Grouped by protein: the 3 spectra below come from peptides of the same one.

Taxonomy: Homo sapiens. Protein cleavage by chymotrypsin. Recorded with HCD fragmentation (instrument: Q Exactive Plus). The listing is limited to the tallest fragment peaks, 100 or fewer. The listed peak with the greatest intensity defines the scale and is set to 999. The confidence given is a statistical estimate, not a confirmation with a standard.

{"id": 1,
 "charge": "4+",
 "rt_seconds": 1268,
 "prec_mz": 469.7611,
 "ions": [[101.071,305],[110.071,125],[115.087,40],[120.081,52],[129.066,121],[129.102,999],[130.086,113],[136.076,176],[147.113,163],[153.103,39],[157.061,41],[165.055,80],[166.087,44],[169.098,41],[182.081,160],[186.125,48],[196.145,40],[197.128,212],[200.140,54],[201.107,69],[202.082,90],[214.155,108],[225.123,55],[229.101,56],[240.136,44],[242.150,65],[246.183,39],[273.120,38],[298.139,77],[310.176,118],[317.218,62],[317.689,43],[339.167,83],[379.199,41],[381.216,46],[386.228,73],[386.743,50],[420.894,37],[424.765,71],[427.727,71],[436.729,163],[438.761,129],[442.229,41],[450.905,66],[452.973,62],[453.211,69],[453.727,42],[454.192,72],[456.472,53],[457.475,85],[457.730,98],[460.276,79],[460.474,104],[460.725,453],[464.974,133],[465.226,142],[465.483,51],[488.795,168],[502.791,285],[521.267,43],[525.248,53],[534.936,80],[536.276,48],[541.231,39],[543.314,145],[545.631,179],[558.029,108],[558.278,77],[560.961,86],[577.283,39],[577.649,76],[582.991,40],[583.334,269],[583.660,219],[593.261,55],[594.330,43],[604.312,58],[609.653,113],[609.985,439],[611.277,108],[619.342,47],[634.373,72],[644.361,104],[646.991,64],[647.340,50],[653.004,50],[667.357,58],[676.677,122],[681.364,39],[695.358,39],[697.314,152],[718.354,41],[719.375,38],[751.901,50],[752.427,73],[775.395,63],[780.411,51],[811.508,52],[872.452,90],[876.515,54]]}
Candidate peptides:
1. GAIVRQKNHPMTPEAVK | 0.99
Peaks accounted for: 147.113: y_1, 246.183: y_2, 317.218: y_3, 543.314: y_5, 644.361: y_6, 775.395: y_7, 872.452: y_8, 436.729: y_8(2+), 545.631: y_14(3+), 129.066: b_2, 242.150: b_3, 502.791: b_9(2+), 667.357: b_12(2+), 780.411: b_14(2+), 129.102: y_1-18, 130.086: y_1-17, 379.199: y_7-18(2+), 427.727: y_8-18(2+), 101.071: a_2, 214.155: a_3, 298.139: int(PEA), 110.071: imm. H

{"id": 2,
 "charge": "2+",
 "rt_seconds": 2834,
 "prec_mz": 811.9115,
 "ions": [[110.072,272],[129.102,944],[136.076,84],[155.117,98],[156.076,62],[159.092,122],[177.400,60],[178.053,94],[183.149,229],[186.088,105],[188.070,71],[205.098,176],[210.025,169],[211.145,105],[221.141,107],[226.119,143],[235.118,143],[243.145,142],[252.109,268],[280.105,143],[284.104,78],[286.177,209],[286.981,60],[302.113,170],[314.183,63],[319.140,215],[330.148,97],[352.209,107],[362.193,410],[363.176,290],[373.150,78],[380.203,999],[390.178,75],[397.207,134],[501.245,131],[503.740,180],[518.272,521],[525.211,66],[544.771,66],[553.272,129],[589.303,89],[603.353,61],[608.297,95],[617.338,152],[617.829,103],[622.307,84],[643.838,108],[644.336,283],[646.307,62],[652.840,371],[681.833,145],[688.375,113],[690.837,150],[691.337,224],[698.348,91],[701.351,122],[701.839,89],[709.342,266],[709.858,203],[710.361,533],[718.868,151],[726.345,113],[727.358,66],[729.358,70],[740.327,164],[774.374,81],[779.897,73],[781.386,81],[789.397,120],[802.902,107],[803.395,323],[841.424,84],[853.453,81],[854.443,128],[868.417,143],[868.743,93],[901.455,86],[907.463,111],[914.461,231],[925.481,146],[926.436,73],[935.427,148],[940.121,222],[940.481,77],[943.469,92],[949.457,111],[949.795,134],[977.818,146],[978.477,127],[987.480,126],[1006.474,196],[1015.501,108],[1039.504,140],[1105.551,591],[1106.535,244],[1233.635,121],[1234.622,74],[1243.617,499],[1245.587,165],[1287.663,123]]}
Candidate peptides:
1. KNHPMTPEAVKANW | 0.99
Peaks accounted for: 205.098: y_1, 319.140: y_2, 390.178: y_3, 518.272: y_4, 617.338: y_5, 688.375: y_6, 914.461: y_8, 1015.501: y_9, 1243.617: y_11, 622.307: y_11(2+), 690.837: y_12(2+), 243.145: b_2, 380.203: b_3, 608.297: b_5, 709.342: b_6, 935.427: b_8, 1006.474: b_9, 503.740: b_9(2+), 1105.551: b_10, 553.272: b_10(2+), 1233.635: b_11, 652.840: b_12(2+), 709.858: b_13(2+), 302.113: y_2-17, 373.150: y_3-17, 501.245: y_4-17, 681.833: y_12-18(2+), 226.119: b_2-17, 362.193: b_3-18, 363.176: b_3-17, 691.337: b_6-18, 544.771: b_10-17(2+), 1287.663: b_12-17, 643.838: b_12-18(2+), 644.336: b_12-17(2+), 701.351: b_13-17(2+), 352.209: a_3, 978.477: a_9, 802.902: precursor-18(2+), 803.395: precursor-17(2+), 186.088: int(AN), 235.118: int(HP), 252.109: int(NH), 314.183: int(KAN), 330.148: int(PMT), 397.207: int(PEAV), 110.072: imm. H, 159.092: imm. W

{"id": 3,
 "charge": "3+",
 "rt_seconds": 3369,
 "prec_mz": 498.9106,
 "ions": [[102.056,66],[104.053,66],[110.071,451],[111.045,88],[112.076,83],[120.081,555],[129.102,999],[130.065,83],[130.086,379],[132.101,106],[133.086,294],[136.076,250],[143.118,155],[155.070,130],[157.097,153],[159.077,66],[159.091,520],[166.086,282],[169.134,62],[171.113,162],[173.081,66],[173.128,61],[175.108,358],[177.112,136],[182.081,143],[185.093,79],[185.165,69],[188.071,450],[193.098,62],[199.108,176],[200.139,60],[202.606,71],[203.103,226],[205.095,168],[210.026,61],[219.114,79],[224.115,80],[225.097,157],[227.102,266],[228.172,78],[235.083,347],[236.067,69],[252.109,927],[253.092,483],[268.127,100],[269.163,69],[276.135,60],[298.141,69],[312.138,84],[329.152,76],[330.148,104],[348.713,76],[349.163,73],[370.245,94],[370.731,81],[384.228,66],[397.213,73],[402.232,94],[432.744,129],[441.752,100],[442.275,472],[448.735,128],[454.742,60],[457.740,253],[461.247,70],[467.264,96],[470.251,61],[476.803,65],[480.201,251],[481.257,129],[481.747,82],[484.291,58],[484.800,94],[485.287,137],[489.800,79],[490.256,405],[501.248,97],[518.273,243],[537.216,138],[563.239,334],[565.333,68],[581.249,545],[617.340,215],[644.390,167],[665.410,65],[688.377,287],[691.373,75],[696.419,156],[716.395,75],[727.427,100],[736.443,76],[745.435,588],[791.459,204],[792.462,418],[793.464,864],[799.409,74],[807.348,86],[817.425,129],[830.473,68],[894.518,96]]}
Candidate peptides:
1. NHPMTPEAVKANW | 0.99
Peaks accounted for: 205.095: y_1, 518.273: y_4, 617.340: y_5, 688.377: y_6, 817.425: y_7, 457.740: y_8(2+), 252.109: b_2, 349.163: b_3, 480.201: b_4, 581.249: b_5, 807.348: b_7, 501.248: y_4-17, 799.409: y_7-18, 448.735: y_8-18(2+), 235.083: b_2-17, 563.239: b_5-18, 224.115: a_2, 298.141: int(PEA), 312.138: int(PMT-18), 330.148: int(PMT), 370.245: int(AVKA), 102.056: imm. E, 104.053: imm. M, 110.071: imm. H, 159.091: imm. W

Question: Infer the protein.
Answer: Peroxisomal multifunctional enzyme type 2 (HSD17B4, P51659).

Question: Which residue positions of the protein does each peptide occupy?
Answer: GAIVRQKNHPMTPEAVK (254-270), KNHPMTPEAVKANW (260-273), NHPMTPEAVKANW (261-273).

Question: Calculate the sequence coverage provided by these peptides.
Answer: 3% of the sequence (20 out of 736 residues).